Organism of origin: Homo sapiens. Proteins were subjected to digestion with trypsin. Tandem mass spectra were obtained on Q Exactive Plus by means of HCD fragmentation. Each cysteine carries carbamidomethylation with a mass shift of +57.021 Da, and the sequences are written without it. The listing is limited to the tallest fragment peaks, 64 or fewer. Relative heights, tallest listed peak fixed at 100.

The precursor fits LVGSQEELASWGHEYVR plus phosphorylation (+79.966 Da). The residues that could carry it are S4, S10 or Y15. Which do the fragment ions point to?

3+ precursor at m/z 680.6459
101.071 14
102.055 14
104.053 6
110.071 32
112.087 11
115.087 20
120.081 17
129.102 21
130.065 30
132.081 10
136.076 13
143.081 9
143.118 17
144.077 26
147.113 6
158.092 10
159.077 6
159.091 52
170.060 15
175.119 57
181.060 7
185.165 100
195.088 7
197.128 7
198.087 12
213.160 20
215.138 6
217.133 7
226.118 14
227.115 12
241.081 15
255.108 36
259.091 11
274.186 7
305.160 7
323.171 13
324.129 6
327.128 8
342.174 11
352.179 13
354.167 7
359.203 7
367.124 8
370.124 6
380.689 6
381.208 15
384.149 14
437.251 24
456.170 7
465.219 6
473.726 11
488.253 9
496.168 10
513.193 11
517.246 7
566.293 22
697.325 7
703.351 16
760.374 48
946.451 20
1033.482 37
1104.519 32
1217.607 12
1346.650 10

Site assignment: S4 (LVGS[Phospho]QEELASWGHEYVR). On the basis of y(8) at 1033.482, y(9) at 1104.519 and y(10) at 1217.607, the site that fits is S4, not S10. y(6) at 760.374, y(8) at 1033.482 and y(9) at 1104.519 can be explained by S4 but not by Y15.

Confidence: very high, 99%
Assigned peaks: imm Q 101.071; imm E 102.055; imm H 110.071; imm R-NH3 112.087; imm Y 136.076; y(1)-NH3 158.092; int AS 159.077; imm W 159.091; y(1) 175.119; a(2) 185.165; int GH 195.088; b(2) 213.160; int EE-H2O 241.081; int EE 259.091; y(2) 274.186; int GHE 324.129; y(5)(2+) 352.179; y(6)(2+) 380.689; y(3) 437.251; y(7)-NH3(2+) 465.219; y(7)(2+) 473.726; y(8)(2+) 517.246; y(4) 566.293; y(5) 703.351; y(6) 760.374; y(7) 946.451; y(8) 1033.482; y(9) 1104.519; y(10) 1217.607; y(11) 1346.650